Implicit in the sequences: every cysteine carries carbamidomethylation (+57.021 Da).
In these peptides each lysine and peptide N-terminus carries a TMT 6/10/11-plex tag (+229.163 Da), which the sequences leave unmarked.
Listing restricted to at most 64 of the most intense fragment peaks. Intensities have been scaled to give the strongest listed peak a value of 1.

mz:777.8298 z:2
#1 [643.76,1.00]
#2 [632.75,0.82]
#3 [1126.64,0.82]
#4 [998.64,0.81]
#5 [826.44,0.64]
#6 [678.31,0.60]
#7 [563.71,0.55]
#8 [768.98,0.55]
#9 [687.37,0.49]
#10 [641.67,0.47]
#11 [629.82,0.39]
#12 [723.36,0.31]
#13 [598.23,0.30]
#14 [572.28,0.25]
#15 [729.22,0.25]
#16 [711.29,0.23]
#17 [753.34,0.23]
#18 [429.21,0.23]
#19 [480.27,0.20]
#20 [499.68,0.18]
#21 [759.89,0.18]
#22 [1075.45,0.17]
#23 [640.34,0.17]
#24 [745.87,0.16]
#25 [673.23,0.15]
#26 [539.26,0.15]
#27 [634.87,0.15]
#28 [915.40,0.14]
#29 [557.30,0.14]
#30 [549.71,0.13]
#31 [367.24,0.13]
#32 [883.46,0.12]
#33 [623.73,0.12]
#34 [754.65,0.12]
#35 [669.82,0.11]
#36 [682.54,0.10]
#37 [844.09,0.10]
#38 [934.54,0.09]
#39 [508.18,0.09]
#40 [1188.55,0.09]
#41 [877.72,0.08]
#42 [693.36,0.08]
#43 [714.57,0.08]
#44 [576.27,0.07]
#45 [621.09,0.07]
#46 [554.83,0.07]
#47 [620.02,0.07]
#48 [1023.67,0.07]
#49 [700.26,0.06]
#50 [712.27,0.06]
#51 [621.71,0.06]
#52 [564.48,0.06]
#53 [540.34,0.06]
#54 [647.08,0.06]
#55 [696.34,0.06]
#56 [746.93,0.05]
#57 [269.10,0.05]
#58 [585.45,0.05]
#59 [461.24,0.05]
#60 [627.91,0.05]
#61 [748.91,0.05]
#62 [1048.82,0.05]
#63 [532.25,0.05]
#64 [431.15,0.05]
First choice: HLCADGDQCSY [0.99]
Mods: only the fixed ones
Theoretical neutral mass: 1553.6442 Da
Precursor mass error: +0.6 ppm
Bonds covered: 10 of 10
Neutral mass: 1553.645 Da
Termini: one end was not made by the enzyme
Stretches of unproven order: none
What each peak is: y2 = 269.10, b1 = 367.24, y3 = 429.21, b2 = 480.27, y4-H2O = 539.26, y4 = 557.30, b8++ = 563.71, b3 = 640.34, b9++ = 643.76, b10++ = 687.37, b4-H2O = 693.36, b4 or y6-H2O = 711.29, y6 = 729.22, precursor-H2O++ = 768.98, b5 = 826.44, y7 = 844.09, b6 = 883.46, y8 = 915.40, b7 = 998.64, y9 = 1075.45, b8 = 1126.64, y10 = 1188.55

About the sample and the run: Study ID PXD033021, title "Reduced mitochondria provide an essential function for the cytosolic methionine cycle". Sample species: Paratrimastix pyriformis. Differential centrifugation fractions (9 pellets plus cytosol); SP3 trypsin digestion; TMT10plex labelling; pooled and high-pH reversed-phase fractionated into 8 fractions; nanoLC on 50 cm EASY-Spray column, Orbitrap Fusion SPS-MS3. Experimental condition: material: cells; tmt channels: differential centrifugation subcellular fractions (LOPIT). The proteins underwent trypsin digestion. These are CID spectra acquired on Orbitrap Fusion. The fragment scans are low resolution (about ±0.5 m/z).